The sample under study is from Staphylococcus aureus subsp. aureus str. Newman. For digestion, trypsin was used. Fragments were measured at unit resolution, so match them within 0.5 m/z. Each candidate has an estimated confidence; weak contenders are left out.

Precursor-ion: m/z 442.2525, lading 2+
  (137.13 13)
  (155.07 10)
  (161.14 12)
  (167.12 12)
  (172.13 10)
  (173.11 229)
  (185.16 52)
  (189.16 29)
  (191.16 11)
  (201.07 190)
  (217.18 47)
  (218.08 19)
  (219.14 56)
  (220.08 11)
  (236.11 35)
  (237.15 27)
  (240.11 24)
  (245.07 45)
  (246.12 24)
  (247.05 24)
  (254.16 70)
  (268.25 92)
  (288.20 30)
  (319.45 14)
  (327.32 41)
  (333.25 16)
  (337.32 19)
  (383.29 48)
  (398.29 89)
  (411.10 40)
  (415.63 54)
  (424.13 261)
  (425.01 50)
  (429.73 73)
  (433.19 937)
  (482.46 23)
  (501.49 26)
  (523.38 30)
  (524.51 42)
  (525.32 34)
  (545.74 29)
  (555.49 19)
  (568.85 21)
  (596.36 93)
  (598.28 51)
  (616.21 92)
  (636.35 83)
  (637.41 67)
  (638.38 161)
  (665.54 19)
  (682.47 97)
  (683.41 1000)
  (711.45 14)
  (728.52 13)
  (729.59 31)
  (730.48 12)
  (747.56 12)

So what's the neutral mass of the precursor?
The neutral mass is 882.490 Da, from (m/z − 1.00728) × 2.

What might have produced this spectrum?
SLSNVDIK[+8.0142], confident, 99%

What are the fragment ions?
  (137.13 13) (n/a)
  (155.07 10) (n/a)
  (161.14 12) (n/a)
  (167.12 12) (n/a)
  (172.13 10) (n/a)
  (173.11 229) (a2)
  (185.16 52) (n/a)
  (189.16 29) (n/a)
  (191.16 11) (n/a)
  (201.07 190) (b2)
  (217.18 47) (n/a)
  (218.08 19) (n/a)
  (219.14 56) (n/a)
  (220.08 11) (n/a)
  (236.11 35) (n/a)
  (237.15 27) (n/a)
  (240.11 24) (n/a)
  (245.07 45) (n/a)
  (246.12 24) (n/a)
  (247.05 24) (n/a)
  (254.16 70) (n/a)
  (268.25 92) (y2)
  (288.20 30) (b3)
  (319.45 14) (n/a)
  (327.32 41) (n/a)
  (333.25 16) (n/a)
  (337.32 19) (n/a)
  (383.29 48) (y3)
  (398.29 89) (n/a)
  (411.10 40) (n/a)
  (415.63 54) (n/a)
  (424.13 261) (n/a)
  (425.01 50) (n/a)
  (429.73 73) (n/a)
  (433.19 937) (precursor-H2O²⁺)
  (482.46 23) (y4)
  (501.49 26) (n/a)
  (523.38 30) (n/a)
  (524.51 42) (n/a)
  (525.32 34) (n/a)
  (545.74 29) (n/a)
  (555.49 19) (n/a)
  (568.85 21) (n/a)
  (596.36 93) (y5)
  (598.28 51) (b6-H2O)
  (616.21 92) (b6)
  (636.35 83) (n/a)
  (637.41 67) (n/a)
  (638.38 161) (n/a)
  (665.54 19) (n/a)
  (682.47 97) (n/a)
  (683.41 1000) (y6)
  (711.45 14) (n/a)
  (728.52 13) (n/a)
  (729.59 31) (n/a)
  (730.48 12) (n/a)
  (747.56 12) (n/a)

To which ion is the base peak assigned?
m/z 683.41 is due to y6, that is, the last 6 residues (SNVDIK), charge 1+.

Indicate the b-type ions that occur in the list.
b2, b3 and b6.

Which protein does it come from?
Alkyl hydroperoxide reductase subunit F (ahpF, P66012), residues 392 to 399.